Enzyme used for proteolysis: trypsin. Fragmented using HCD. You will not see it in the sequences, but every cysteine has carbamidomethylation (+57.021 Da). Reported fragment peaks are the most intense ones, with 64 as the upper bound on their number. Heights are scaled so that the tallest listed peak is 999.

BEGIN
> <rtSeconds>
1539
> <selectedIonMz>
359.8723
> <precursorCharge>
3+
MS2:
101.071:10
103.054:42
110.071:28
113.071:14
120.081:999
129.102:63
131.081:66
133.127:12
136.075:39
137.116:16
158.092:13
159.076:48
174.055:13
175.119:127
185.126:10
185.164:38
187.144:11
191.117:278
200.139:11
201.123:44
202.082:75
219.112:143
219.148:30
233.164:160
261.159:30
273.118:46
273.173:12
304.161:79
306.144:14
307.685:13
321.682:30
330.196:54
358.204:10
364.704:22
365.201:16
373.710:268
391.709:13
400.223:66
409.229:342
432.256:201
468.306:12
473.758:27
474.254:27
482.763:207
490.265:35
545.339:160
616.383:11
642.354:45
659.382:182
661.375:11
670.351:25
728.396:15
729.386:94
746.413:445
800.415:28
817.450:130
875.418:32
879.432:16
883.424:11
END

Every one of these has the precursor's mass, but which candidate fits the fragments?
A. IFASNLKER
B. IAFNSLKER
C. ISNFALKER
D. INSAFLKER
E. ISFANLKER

A (IFASNLKER).

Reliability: very high, 99%
Fragment ions: Imm-F 120.08, y6 746.41, y7(2+) 409.23, internal FA-CO 191.12, y6(2+) 373.71, y8(2+) 482.76, y3 432.26, y5 659.38, a2 233.16, y4 545.34, internal FA 219.11, y7 817.45, y1 175.12, y6-NH3 729.39, y2 304.16, internal SN 202.08, y7-H2O(2+) 400.22, internal AS-CO 131.08, y5(2+) 330.20, internal AS 159.08, internal ASN 273.12, y5-NH3 642.35, b2 261.16, y5-NH3(2+) 321.68, y8-H2O(2+) 473.76, y8-NH3(2+) 474.25, y6-H2O(2+) 364.70, y6-H2O 728.40, internal FAS 306.14, y1-NH3 158.09, y4(2+) 273.17